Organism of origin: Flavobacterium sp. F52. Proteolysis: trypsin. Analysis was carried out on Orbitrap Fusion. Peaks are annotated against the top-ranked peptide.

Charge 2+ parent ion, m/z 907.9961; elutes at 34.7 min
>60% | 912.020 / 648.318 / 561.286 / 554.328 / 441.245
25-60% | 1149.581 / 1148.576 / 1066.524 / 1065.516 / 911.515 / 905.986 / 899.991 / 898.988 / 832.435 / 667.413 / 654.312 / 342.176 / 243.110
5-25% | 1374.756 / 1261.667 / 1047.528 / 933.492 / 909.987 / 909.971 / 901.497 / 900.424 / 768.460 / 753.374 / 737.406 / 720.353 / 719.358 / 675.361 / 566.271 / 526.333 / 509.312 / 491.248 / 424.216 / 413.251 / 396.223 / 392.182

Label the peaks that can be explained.
mz,ion
243.110,b3
342.176,b4
413.251,a5
424.216,b5-NH3
441.245,b5
526.333,a6
554.328,b6
561.286,y5
648.318,y6
667.413,b7
719.358,y7
737.406,y14++
768.460,b8
832.435,y8
898.988,precursor-H2O++
933.492,y9
1047.528,y10
1148.576,y11
1149.581,y11 isotope
1261.667,y12
1374.756,y13

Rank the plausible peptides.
{"GGQVVLLTNTLASPSTEK": 0.99}

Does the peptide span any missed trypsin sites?
None were missed.